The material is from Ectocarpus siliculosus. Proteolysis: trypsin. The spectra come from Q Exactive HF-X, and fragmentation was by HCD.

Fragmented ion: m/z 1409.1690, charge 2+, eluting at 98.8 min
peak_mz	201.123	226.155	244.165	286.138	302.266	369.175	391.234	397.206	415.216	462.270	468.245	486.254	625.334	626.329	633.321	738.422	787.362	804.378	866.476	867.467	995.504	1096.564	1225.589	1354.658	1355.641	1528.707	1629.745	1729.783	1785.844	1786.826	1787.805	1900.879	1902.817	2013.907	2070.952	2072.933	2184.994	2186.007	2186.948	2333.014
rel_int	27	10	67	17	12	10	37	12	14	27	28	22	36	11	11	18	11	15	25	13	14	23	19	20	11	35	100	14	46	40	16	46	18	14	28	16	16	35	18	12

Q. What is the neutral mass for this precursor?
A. The m/z less the proton mass (1.00728), all multiplied by 2, is 2816.323 Da.

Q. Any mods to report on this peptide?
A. Yes, report propionamide on C14.

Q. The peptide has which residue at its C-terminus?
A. Lysine, written K.

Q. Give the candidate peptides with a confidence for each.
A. SIVDAFNGLDGVTC(+71.04)EETEGALYAFPK
Match confidence: 90%

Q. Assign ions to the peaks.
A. 201.123 (b2), 226.155 (y2-H2O), 244.165 (y2), 286.138 (int(VDA)), 391.234 (y3), 397.206 (b4-H2O), 415.216 (b4), 462.270 (y4), 468.245 (b5-H2O), 486.254 (b5), 625.334 (y5), 633.321 (b6), 738.422 (y6), 787.362 (b8-NH3), 804.378 (b8), 866.476 (y8), 995.504 (y9), 1096.564 (y10), 1225.589 (y11), 1354.658 (y12), 1528.707 (y13), 1629.745 (y14), 1785.844 (y16), 1900.879 (y17), 2013.907 (y18), 2070.952 (y19), 2184.994 (y20), 2186.007 (y20 iso1)

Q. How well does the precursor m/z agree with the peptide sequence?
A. Expected m/z 1409.1680; deviation +0.7 ppm.

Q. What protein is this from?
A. Nicotinanamine aminotransferase A (OsNAAT1, D7G750), residues 372 to 397.